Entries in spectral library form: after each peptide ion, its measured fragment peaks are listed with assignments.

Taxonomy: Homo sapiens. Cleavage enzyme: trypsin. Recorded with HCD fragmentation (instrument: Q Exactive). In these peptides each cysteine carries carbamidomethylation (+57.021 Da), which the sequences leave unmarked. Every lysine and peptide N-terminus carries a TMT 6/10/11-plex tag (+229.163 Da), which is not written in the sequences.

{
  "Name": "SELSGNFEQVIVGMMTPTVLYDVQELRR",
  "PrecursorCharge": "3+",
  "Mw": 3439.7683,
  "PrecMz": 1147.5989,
  "ms2": {"120.081": [0.30, "immonium F"],"138.055": 0.22,"175.119": [0.35, "y1"],"204.087": 0.14,"230.171": [0.38, "tag ion"],"240.098": [0.12, "EQ-18 internal"],"258.109": [0.12, "EQ internal"],"277.119": [0.14, "FE internal"],"317.203": [0.14, "b1"],"358.230": 0.15,"400.741": [0.68, "y6^2"],"418.250": [0.13, "a2"],"444.305": [0.10, "y3"],"446.245": [0.42, "b2"],"482.752": 0.38,"538.760": 0.11,"547.272": 0.30,"559.330": [0.37, "b3"],"611.302": 0.19,"644.376": 0.13,"646.361": [0.34, "b4"],"660.835": 0.32,"703.385": [0.25, "b5"],"744.914": [0.22, "y12^2"],"783.449": [0.18, "y6-17"],"800.474": [0.33, "y6"],"817.427": [1.00, "b6"],"936.502": [0.11, "a7"],"964.495": [0.43, "b7"],"1061.549": [0.11, "y8-17"],"1093.539": [0.69, "b8"],"1221.597": [0.69, "b9"],"1315.707": 0.11,"1320.665": [0.37, "b10"],"1333.717": 0.12,"1433.751": [0.22, "b11"],"1471.799": [0.20, "y12-17"],"1488.819": [0.16, "y12"],"1642.832": 0.22,"2859.882": 0.13}
}
Reliability: firm

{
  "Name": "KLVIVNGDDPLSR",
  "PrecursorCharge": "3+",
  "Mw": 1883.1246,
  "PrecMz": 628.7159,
  "ms2": {"120.081": 0.15,"136.076": 0.13,"158.060": 0.11,"158.092": [0.06, "y1-17"],"175.087": 0.21,"175.119": [0.18, "y1"],"183.149": 0.05,"188.160": 0.05,"230.170": [0.58, "tag ion"],"248.181": 0.75,"280.220": 0.10,"288.203": 0.07,"294.217": [0.15, "b1^2"],"336.762": 0.17,"350.760": [0.26, "b2^2"],"376.276": 0.38,"386.297": 0.25,"400.294": [0.56, "b3^2"],"442.838": 0.10,"456.836": [0.28, "b4^2"],"472.288": [1.00, "y4"],"500.780": 0.05,"505.318": 0.07,"506.370": [0.15, "b5^2"],"519.803": 0.08,"587.313": [0.08, "y5"],"587.427": [0.06, "b1"],"593.669": 0.05,"648.355": 0.06,"649.414": [0.08, "b8^2"],"658.701": 0.07,"668.033": 0.14,"676.384": 0.08,"688.373": 0.09,"706.929": [0.25, "b9^2"],"759.412": 0.15,"785.434": 0.05,"799.583": [0.07, "b3"],"858.475": 0.05,"873.406": [0.07, "y8"]}
}
Reliability: firm

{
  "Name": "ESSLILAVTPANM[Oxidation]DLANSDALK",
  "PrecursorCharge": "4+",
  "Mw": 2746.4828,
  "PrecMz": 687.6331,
  "ms2": {"120.080": 0.04,"136.076": 0.04,"175.119": 0.06,"185.129": [0.06, "LA internal"],"198.088": 0.05,"201.124": [0.06, "SL internal"],"230.171": [0.27, "tag ion"],"248.181": 0.16,"283.140": [0.07, "PAN internal"],"359.213": [0.05, "b1"],"366.177": 0.06,"376.276": [0.66, "y1"],"380.227": 0.08,"383.205": 0.06,"436.768": 0.11,"464.178": 0.04,"481.205": 0.12,"489.361": [0.38, "y2"],"515.267": [0.06, "b3-18"],"533.278": [0.28, "b3"],"560.398": [0.31, "y3"],"566.293": 0.07,"594.289": 0.09,"602.372": 0.05,"618.367": [0.16, "a4"],"628.352": [0.08, "b4-18"],"646.362": [0.90, "b4"],"675.426": [0.13, "y4"],"731.451": [0.08, "a5"],"759.446": [1.00, "b5"],"762.457": [0.11, "y5"],"770.913": 0.06,"872.531": [0.24, "b6"],"876.500": [0.13, "y6"],"943.568": [0.22, "b7"],"947.538": [0.22, "y7"],"1042.634": [0.05, "b8"],"1060.621": [0.06, "y8"],"1143.685": [0.05, "b9"],"1218.718": 0.04}
}
Reliability: good

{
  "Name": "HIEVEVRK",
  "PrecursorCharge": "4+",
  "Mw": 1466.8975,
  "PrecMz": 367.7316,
  "ms2": {"136.076": 0.08,"170.121": 0.42,"173.150": 0.08,"175.119": 0.10,"175.156": 0.04,"176.160": 0.07,"183.113": 0.09,"184.118": [0.14, "b1^2"],"188.160": 0.05,"201.124": [0.10, "EV-28 internal"],"211.108": [0.04, "EV-18 internal"],"229.118": [0.05, "EV internal"],"230.170": [1.00, "tag ion"],"239.150": 0.04,"248.180": 0.06,"274.187": 0.10,"305.181": [0.08, "b3^2"],"312.178": 0.04,"316.226": [0.34, "y3^2"],"317.697": 0.05,"339.234": [0.24, "a1"],"372.242": 0.05,"376.275": [0.31, "y1"],"380.747": [0.14, "y4^2"],"430.282": [0.29, "y5^2"],"480.314": [0.08, "b2"],"482.785": 0.04,"485.796": [0.12, "y6-18^2"],"494.803": [0.42, "y6^2"],"502.297": 0.08,"515.351": [0.08, "y2-17"],"551.344": [0.09, "y7^2"],"609.356": [0.09, "b3"],"613.330": 0.06,"614.417": [0.05, "y3-17"],"631.342": 0.08,"743.463": [0.05, "y4-17"],"831.472": 0.04,"833.481": 0.04,"834.484": 0.06}
}
Reliability: firm

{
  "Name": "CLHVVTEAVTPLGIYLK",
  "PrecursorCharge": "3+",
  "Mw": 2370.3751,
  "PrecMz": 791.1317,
  "ms2": {"183.149": [0.20, "PL-28 internal"],"211.144": [0.12, "PL internal"],"230.170": [0.29, "tag ion"],"231.097": [0.07, "TE internal"],"248.180": 0.07,"268.165": [0.24, "PLG internal"],"302.135": [0.14, "TEA internal"],"306.678": 0.47,"320.675": [1.00, "b3^2"],"353.255": 0.12,"356.212": 0.10,"370.209": [0.68, "b4^2"],"376.276": [0.62, "y1"],"390.200": [0.19, "b1"],"405.746": 0.08,"419.744": [0.42, "b5^2"],"461.262": [0.57, "b6-18^2"],"470.267": [0.21, "b6^2"],"475.289": [0.08, "a2"],"489.360": [0.42, "y2"],"503.285": [0.28, "b2"],"520.791": 0.10,"525.784": [0.30, "b7-18^2"],"534.789": [0.43, "b7^2"],"561.302": [0.09, "b8-18^2"],"570.307": [0.42, "b8^2"],"588.356": 0.10,"612.349": [0.15, "a3"],"640.344": [0.72, "b3"],"652.423": [0.57, "y3"],"696.879": 0.09,"739.412": [0.45, "b4"],"765.506": [0.12, "y4"],"822.529": [0.40, "y5"],"838.480": [0.28, "b5"],"935.612": [0.11, "y6"],"1032.664": [0.49, "y7"],"1068.570": [0.11, "b7"],"1133.711": [0.10, "y8"],"1139.605": [0.13, "b8"]}
}
Reliability: firm